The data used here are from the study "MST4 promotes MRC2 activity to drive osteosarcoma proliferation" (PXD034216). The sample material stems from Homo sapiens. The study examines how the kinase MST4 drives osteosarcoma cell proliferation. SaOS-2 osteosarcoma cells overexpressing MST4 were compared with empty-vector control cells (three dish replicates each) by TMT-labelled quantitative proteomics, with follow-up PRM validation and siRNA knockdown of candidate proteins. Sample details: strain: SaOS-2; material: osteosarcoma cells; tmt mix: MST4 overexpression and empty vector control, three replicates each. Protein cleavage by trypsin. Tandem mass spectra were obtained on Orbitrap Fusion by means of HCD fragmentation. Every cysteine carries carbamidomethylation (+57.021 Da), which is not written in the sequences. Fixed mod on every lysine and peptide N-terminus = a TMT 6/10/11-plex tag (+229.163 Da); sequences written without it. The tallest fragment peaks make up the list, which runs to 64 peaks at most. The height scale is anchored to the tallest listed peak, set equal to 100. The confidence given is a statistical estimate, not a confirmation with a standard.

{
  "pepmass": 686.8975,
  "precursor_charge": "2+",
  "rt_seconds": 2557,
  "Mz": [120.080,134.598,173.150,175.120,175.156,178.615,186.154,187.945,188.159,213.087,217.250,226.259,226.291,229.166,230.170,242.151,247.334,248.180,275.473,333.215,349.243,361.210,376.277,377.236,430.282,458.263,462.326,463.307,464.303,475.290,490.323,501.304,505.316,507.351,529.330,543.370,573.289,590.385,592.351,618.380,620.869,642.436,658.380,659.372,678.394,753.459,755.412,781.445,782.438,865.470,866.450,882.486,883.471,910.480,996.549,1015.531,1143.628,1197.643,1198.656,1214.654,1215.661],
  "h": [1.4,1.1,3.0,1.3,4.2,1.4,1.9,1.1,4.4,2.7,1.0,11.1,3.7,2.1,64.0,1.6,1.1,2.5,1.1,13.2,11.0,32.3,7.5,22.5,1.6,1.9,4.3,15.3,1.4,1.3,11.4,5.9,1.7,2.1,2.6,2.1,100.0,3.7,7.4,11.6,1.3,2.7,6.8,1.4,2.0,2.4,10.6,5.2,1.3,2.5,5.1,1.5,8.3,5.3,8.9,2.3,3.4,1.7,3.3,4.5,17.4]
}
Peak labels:
376.277: y1 +K
463.307: y2 +S
592.351: y3 +E
755.412: y4 +Y
883.471: y5 +Q
996.549: y6 +L
377.236: b1 +F
490.323: b2 +L
618.380: b3 +Q
781.445: b4 +Y
910.480: b5 +E
865.470: y5-H2O
866.450: y5-NH3
349.243: a1
462.326: a2
590.385: a3
882.486: a5
120.080: imm(F)
230.170: cleaved tag
Candidate peptides: {"FLQYESK": 0.99}
Chemical formula: C59[13C]8H103N11[15N]2O17 | Theoretical neutral mass: 1371.7804 Da | Mass error: +0.0 ppm | Share of listed intensity explained: 44% | Bond coverage: 6 of 6 | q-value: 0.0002 | Source protein: Cyclin-dependent kinase 17 (CDK17, Q00537) | Taxon: Homo sapiens